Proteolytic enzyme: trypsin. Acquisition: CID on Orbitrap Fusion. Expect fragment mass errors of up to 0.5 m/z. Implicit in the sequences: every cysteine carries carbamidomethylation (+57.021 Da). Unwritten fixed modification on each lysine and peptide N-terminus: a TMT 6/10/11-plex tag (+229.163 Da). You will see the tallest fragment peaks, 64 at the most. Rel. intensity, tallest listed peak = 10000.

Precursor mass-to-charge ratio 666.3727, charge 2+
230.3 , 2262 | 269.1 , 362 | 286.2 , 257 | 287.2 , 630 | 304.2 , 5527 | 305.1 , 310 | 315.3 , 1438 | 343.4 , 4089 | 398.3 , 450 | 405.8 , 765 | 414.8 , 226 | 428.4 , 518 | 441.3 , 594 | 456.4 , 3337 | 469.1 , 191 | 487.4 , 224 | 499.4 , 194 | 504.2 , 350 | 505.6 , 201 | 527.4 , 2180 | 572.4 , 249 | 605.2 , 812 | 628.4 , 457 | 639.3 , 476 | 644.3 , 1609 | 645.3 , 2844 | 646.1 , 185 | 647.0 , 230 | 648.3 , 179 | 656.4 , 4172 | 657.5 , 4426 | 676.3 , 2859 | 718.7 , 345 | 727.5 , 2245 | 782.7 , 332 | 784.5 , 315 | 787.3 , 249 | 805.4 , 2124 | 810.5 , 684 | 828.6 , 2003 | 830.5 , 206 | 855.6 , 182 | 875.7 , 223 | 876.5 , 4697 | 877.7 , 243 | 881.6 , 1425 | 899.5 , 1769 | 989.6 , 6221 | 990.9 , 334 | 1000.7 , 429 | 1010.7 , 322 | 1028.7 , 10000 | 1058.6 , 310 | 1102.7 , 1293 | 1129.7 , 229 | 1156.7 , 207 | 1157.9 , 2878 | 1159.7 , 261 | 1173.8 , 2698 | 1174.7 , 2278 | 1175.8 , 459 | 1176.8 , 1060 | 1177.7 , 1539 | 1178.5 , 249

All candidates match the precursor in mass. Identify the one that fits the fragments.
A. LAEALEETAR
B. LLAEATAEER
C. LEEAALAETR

Answer: B, LLAEATAEER.

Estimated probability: 99%
Assigned peaks: 1028.7 [b8]; 989.6 [y9]; 304.2 [y2]; 876.5 [y8]; 657.5 [p-18^2+]; 656.4 [b4]; 343.4 [b1]; 456.4 [b2]; 1157.9 [b9]; 676.3 [y6]; 727.5 [b5]; 527.4 [b3]; 805.4 [y7]; 828.6 [b6]; 899.5 [b7]; 315.3 [a1]; 881.6 [b7-18]; 605.2 [y5]; 810.5 [b6-18]; 287.2 [y2-17]; 428.4 [a2]; 504.2 [y4]; 1010.7 [b8-18]; 286.2 [y2-18]; 1129.7 [a9]; 487.4 [y4-17]; 499.4 [a3]